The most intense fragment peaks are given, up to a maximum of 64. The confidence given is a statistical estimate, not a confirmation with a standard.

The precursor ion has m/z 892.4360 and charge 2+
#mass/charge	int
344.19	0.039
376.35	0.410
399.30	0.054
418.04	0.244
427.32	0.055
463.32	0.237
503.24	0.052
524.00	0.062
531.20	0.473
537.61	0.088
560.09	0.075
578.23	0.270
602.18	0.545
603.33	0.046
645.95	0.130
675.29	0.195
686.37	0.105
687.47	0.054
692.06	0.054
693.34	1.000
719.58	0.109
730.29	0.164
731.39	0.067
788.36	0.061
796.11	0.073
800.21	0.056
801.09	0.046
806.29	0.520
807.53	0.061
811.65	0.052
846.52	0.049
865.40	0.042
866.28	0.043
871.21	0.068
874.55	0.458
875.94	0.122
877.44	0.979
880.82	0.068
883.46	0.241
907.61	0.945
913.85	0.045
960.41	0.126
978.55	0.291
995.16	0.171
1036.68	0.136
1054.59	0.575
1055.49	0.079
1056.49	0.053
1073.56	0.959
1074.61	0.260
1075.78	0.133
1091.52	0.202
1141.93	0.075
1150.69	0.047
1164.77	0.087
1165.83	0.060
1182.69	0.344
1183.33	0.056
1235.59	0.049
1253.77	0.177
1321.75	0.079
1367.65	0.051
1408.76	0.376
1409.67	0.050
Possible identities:
1) (+42.01)-MEDLAQFTIDDSK(+229.16) - 99%
Modified residues: acetylation on the N-terminus and a TMT 6/10/11-plex tag on K13
Calculated monoisotopic mass: 1782.8549 Da
Source protein: Nucleolar complex-associated protein 3 (PAPYR_877, A0ABQ8UT17)
Position in protein: 1-13
Protein's organism: Paratrimastix pyriformis
Order not shown by the fragments: M1-D3
Identified fragments: 693.34 (y4), 877.44 (b7), 1073.56 (b9-H2O), 907.61 (y6), 1054.59 (y7), 602.18 (b5), 806.29 (y5 or y12^2), 531.20 (b4), 376.35 (y1), 1408.76 (b12), 1182.69 (y8), 978.55 (b8), 578.23 (y3), 1074.61 (b9-H2O iso1), 418.04 (b3), 883.46 (prec-H2O^2), 463.32 (y2), 1091.52 (b9), 1253.77 (y9), 730.29 (b6), 1036.68 (y7-H2O), 960.41 (b8-H2O), 1055.49 (y7 iso1), 1321.75 (b11), 731.39 (b6 iso1), 788.36 (y5-H2O), 503.24 (a4), 1409.67 (b12 iso1), 1235.59 (y9-H2O), 603.33 (b5 iso1)

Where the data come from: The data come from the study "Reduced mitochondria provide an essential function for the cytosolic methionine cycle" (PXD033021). Biological source: Paratrimastix pyriformis. Proteolysis was carried out with trypsin. Instrument: Orbitrap Fusion (fragmentation by CID). Fragment m/z values are accurate only to about 0.5.